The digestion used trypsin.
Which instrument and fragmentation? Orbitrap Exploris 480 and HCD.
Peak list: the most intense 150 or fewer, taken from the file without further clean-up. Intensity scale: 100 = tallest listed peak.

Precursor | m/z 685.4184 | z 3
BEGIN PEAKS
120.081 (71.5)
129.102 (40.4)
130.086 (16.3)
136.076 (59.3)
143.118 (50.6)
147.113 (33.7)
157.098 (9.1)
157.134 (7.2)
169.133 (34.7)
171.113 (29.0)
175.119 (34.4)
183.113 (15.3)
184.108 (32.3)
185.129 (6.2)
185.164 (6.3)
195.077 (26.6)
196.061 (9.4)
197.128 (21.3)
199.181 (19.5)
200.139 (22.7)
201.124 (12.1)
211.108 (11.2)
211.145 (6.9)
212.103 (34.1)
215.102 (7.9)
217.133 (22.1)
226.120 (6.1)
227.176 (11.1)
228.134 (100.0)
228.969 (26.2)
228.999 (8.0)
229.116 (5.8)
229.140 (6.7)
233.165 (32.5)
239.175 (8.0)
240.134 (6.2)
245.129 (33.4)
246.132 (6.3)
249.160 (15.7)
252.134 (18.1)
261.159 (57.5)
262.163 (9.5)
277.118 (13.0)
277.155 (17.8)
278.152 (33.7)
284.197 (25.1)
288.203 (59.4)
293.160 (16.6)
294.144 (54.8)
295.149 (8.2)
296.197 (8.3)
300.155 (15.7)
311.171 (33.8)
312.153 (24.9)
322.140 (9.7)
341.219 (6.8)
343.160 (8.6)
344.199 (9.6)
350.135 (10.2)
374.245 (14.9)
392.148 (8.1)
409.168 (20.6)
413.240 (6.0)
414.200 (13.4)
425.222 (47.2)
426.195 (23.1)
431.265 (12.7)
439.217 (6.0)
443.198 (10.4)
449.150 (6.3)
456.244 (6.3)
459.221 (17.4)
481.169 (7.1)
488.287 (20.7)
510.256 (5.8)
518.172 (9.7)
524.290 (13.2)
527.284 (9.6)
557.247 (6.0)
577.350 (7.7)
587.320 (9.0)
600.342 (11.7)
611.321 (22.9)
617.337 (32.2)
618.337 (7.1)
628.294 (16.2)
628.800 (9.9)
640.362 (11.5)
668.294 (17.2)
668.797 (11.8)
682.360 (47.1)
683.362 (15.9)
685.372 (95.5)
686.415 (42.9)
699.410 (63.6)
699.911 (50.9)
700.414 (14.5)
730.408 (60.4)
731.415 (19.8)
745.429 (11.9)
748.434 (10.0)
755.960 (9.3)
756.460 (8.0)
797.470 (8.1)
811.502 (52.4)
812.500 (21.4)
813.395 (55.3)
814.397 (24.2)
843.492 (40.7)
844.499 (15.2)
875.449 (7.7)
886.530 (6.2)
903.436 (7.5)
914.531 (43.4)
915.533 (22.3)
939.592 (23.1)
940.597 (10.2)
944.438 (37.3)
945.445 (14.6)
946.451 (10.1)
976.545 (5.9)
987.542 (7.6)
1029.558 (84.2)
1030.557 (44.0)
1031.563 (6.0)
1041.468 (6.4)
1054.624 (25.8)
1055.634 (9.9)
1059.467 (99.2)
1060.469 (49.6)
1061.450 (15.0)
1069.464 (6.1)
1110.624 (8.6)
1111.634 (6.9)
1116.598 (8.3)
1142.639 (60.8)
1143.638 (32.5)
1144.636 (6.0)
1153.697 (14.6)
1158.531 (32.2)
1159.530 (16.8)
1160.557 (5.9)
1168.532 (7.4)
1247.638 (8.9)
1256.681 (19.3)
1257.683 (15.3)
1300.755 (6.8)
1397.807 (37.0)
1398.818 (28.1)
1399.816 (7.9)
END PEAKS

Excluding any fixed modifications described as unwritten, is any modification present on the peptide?
None to report.

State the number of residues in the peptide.
The peptide has 18 residues.

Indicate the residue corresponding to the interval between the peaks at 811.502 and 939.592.
The gap equals 128.090 and corresponds to lysine (K), which has a residue mass of 128.095.

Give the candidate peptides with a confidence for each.
GIIFLIPFVDKPIVVDLR - 0.99

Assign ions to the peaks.
120.081 = Imm-F | 143.118 = a2 | 171.113 = b2 | 175.119 = y1 | 284.197 = b3 | 288.203 = y2 | 344.199 = internal PFV | 374.245 = internal IIF | 431.265 = b4 | 459.221 = internal PFVD | 577.350 = y10²⁺ | 587.320 = internal PFVDK | 699.410 = y12²⁺ | 699.911 = y12²⁺+i | 700.414 = y12²⁺+2i | 811.502 = y7 | 812.500 = y7+i | 939.592 = y8 | 940.597 = y8+i | 1054.624 = y9 | 1055.634 = y9+i | 1153.697 = y10 | 1300.755 = y11 | 1397.807 = y12 | 1398.818 = y12+i | 1399.816 = y12+2i

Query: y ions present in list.
y1, y2, y7, y8, y9, y10, y11 and y12.

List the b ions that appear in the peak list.
b2, b3 and b4.

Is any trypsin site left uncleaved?
No.

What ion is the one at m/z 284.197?
The peak at m/z 284.197 is assigned to b3, which represents the first 3 residues (GII), charge 1+.